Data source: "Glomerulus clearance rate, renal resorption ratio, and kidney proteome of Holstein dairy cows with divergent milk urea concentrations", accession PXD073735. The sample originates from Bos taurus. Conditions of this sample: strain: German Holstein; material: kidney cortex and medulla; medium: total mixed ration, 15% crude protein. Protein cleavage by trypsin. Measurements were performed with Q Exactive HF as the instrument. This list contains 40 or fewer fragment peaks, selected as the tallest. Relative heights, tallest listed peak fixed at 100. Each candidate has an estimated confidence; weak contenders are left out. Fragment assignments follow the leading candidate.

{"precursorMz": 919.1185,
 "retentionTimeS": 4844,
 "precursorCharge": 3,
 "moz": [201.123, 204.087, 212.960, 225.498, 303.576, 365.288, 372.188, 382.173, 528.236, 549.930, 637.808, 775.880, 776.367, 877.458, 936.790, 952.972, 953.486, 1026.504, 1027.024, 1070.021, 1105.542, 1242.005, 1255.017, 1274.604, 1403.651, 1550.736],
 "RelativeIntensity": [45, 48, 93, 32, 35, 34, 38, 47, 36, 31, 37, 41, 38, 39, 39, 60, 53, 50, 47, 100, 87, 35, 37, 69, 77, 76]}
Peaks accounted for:
mz,ion
1274.60,y11+
637.81,y11++
1403.65,y12+
952.97,y16++
1026.50,y17++
1070.02,y18++
1105.54,y19++
528.24,b6-H2O+
Peptide call: GTTGTQASFLQLFEGDDQKVEQLDK - 0.90
Chemical formula: C119H187N31O44
Theoretical neutral mass: 2754.3348 Da
Error: -0.4 ppm
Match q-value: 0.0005
Protein: Adenylosuccinate lyase (ADSL, A3KN12)
Organism: Bos taurus
Precursor neutral mass: 2754.334 Da